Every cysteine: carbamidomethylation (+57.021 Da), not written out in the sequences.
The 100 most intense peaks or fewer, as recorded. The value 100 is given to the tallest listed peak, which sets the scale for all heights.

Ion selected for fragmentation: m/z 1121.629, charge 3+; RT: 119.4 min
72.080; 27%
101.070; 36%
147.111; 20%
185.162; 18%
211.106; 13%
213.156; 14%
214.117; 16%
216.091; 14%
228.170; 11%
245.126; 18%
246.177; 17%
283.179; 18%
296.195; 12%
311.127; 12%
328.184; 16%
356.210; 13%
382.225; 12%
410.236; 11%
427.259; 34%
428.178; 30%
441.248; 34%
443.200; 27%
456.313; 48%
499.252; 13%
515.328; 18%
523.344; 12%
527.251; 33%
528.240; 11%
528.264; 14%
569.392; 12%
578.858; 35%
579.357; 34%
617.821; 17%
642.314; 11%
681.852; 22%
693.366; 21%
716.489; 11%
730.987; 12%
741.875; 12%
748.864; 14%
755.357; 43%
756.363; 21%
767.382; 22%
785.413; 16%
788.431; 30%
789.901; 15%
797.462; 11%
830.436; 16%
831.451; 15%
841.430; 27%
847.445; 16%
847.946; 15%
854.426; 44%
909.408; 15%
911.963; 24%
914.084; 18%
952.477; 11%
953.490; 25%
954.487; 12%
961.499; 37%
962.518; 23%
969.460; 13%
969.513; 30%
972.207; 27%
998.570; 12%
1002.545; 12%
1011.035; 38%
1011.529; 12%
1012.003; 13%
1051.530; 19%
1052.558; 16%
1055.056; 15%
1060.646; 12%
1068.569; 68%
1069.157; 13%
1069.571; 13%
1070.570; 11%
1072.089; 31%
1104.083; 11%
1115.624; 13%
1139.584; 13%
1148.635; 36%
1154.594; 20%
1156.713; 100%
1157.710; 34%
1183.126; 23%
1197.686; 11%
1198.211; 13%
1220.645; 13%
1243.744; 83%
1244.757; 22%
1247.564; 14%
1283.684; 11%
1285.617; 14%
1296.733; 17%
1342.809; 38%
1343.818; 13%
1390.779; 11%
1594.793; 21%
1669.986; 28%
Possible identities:
1) IVNTLNEGQVPSQDVVEVVVSPPFVFLPLVK, probability 90%
Formula: C157H252N36O45
Theoretical neutral mass: 3361.8537 Da
Bond coverage: 13 of 30
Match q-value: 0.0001
Source protein: Triosephosphate isomerase, cytosolic (L484_010743, W9S728)
Location: 23-53
Observed mass: 3361.865 Da
Peaks accounted for:
imm(V): 72.080
imm(Q): 101.070
y1: 147.111
a2: 185.162
b2: 213.156
y2-18: 228.170
y2: 246.177
int(VVE): 328.184
b4-18: 410.236
int(PSQD): 428.178
int(PPFV): 441.248
y4: 456.313
y5: 569.392
y10^2+: 578.858
y10^2+ iso1: 579.357
b7-17: 767.382
b8: 841.430
b9-17: 952.477
b9: 969.513
b10-17: 1051.530
b10: 1068.569
b10 iso1: 1069.571
b10 iso2: 1070.570
p-18^3+: 1115.624
y10: 1156.713
y10 iso1: 1157.710
y22^2+: 1197.686
y11: 1243.744
y11 iso1: 1244.757
y12: 1342.809
y12 iso1: 1343.818
b15: 1594.793
y15: 1669.986

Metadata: The sample analysed here came from Morus alba. Conditions of this sample: material: suspension culture cells; extract: total protein, phenol extraction, tryptic digest. Proteolysis was carried out with trypsin. Instrument = 6550 iFunnel Q-TOF LC/MS; fragmentation = CID.